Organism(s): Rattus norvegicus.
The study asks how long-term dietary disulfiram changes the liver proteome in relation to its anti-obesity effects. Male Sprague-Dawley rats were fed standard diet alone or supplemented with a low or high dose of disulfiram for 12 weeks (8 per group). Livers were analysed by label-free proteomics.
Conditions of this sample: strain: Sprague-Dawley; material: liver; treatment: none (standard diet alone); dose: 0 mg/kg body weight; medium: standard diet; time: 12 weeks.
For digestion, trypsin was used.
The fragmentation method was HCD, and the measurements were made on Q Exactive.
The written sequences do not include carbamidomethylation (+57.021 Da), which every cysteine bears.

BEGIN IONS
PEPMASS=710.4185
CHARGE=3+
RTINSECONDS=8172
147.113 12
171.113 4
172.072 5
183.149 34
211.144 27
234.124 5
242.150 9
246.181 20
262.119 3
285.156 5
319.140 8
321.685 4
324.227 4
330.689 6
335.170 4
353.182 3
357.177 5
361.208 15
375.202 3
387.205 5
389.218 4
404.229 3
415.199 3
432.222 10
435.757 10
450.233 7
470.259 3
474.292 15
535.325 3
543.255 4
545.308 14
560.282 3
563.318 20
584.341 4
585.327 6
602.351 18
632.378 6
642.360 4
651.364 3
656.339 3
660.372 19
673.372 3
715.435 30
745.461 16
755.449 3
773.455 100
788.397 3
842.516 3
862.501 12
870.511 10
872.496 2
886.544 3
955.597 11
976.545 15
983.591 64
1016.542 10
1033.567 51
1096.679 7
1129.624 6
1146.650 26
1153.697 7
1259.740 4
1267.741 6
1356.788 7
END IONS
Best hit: LPPGPTPLPIIGNFLQIDVK
How sure: 0.95
Lower-ranked matches: PLPGPTPLPIIGNFLQIDVK 0.05
Two adjacent residues could be the other way round.
PTMs: none
Precursor error: +1.9 ppm
Intensity explained: 92%
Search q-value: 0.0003
Measured neutral mass: 2128.234 Da
Explained peaks (first sequence):
147.113	y1
171.113	int(IG)
172.072	int(GN)
183.149	a2
211.144	b2
234.124	int(NF-28)
242.150	int(LQ)
246.181	y2
262.119	int(NF)
285.156	int(IGN)
319.140	int(GNF)
324.227	int(LPI)
353.182	int(PGPT)
357.177	int(QID)
361.208	y3
375.202	int(NFL)
389.218	int(FLQ)
432.222	int(IGNF)
450.233	int(PPGPT)
470.259	int(LQID)
474.292	y4
535.325	a6
545.308	b6-18
563.318	b6
584.341	y5-18
585.327	y5-17
602.351	y5
632.378	a7
642.360	b7-18
660.372	b7
715.435	y6
745.461	a8
755.449	b8-18
773.455	b8
842.516	a9
862.501	y7
870.511	b9
955.597	a10
976.545	y8
983.591	b10
1016.542	y9-17
1033.567	y9
1096.679	b11
1129.624	y10-17
1146.650	y10
1153.697	b12
1259.740	y11
1267.741	b13
1356.788	y12